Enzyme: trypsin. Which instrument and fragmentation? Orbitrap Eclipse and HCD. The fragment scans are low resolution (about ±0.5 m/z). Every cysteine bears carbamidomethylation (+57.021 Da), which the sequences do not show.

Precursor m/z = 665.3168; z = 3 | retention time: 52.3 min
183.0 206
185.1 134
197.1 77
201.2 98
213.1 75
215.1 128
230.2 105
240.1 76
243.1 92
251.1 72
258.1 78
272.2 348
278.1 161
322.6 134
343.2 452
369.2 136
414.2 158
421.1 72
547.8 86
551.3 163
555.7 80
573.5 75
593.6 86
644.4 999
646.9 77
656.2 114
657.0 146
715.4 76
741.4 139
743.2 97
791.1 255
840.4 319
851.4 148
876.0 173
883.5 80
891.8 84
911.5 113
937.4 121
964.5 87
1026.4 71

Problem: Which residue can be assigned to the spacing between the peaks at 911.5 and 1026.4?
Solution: For a gap of 114.9, the match is aspartate (D), with residue mass 115.0.

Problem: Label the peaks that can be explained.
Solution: 644.4 y6; 343.2 b4; 272.2 b3; 840.4 y8; 791.1 y16^2+; 183.0 b2-H2O; 414.2 b5; 911.5 y9; 201.2 b2; 258.1 y2-H2O; 715.4 b16-H2O^2+; 421.1 y8^2+; 1026.4 y10

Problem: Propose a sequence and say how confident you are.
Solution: (+42.01)-SAAAAPAAEGEDAPVPPSSEK
Probability correct: 99%

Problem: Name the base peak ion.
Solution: The ion at m/z 644.4 is y6, corresponding to the last 6 residues (PPSSEK), charge 1+.